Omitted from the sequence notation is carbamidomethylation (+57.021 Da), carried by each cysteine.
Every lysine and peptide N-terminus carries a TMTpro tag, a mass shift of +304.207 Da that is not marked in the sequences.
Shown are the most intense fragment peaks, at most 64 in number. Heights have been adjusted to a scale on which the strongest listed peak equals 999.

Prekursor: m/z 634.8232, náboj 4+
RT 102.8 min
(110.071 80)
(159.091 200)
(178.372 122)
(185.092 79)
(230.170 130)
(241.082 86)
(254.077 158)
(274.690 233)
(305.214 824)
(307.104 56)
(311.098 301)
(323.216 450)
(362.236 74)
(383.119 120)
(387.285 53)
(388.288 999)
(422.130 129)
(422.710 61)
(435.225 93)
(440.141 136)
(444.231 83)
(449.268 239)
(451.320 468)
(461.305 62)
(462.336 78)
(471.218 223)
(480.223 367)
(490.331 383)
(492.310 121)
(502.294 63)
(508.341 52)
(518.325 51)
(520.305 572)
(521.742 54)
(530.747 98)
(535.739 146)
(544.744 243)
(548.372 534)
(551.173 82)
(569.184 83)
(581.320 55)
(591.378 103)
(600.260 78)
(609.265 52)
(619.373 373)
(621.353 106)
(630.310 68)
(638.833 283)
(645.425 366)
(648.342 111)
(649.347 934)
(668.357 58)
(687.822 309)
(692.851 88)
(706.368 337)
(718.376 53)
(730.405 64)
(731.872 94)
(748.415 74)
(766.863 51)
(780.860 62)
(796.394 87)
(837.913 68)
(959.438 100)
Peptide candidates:
1) RFS(+79.97)VQEQDWETTPPK [0.99]
PTMs: phosphorylation on S3
Molecular formula: C98[13C]14H173N24[15N]4O36P
Theoretical neutral mass: 2535.2656 Da
Backbone bonds with an ion: 6 of 14
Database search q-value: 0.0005
Protein: Ribosomal RNA small subunit methyltransferase NEP1 (Emg1, O35130)
Species: Mus musculus
Stretches of unproven order: R1-Q7, E10-T12
Ion assignments: 159.091: imm W, 274.690: y2²⁺, 305.214: tag ion, 323.216: y3²⁺, 451.320: y1, 548.372: y2, 581.320: b7-H3PO4²⁺, 630.310: b7²⁺, 638.833: b8-H3PO4²⁺, 645.425: y3, 687.822: b8²⁺, 731.872: b9-H3PO4²⁺, 780.860: b9²⁺, 796.394: b10-H3PO4²⁺

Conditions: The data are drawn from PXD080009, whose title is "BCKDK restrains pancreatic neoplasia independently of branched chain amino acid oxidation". Origin (species): Mus musculus. Sample conditions: material: pancreas tissue; extract: phosphopeptide enrichment (Fe-NTA). Digestion of the proteins employed trypsin. Data were collected with HCD fragmentation on Orbitrap Fusion Lumos.